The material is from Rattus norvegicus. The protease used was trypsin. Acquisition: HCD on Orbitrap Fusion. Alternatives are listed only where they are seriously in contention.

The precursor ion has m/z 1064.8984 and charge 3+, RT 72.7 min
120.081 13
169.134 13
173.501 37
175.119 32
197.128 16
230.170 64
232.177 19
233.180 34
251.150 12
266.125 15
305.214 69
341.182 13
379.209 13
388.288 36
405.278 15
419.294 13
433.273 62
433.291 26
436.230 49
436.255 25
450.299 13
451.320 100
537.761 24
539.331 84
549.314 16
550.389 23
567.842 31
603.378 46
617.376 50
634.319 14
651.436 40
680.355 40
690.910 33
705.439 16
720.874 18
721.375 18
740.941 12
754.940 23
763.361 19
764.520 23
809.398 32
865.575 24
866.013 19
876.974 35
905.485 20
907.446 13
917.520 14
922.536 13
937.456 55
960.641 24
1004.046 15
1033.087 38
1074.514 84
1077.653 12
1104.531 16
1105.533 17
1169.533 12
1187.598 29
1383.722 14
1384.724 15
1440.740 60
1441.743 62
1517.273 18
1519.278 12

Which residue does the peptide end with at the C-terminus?
Arginine, i.e. R.

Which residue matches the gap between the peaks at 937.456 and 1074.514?
Difference 137.058, in line with histidine (H) (residue mass 137.059).

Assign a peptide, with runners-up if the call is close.
[TMTpro]-QK[TMTpro]PDGVFQEDGPVIHQEMIGGFR, probability 0.99

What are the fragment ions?
175.119 y1 | 379.209 y3 | 436.230 y4 | 549.314 y5 | 680.355 y6 | 809.398 y7 | 937.456 y8 | 1074.514 y9 | 537.761 y9^2 | 1187.598 y10 | 1383.722 y12 | 1440.740 y13 | 720.874 y13^2 | 433.273 b1 | 865.575 b2 | 433.291 b2^2 | 1077.653 b4 | 539.331 b4^2 | 567.842 b5^2 | 617.376 b6^2 | 690.910 b7^2 | 754.940 b8^2 | 876.974 b10^2 | 905.485 b11^2 | 405.278 a1 | 169.134 internal-PV-CO | 197.128 internal-PV | 251.150 internal-IH | 266.125 internal-HQ | 120.081 immonium F | 305.214 whole tag | 721.375 y13^2 iso1 | 1384.724 y12 iso1 | 1441.743 y13 iso1

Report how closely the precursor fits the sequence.
The deviation from the calculated m/z of 1064.8967 is +1.6 ppm.

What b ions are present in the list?
b1, b2, b4, b5, b6, b7, b8, b10 and b11.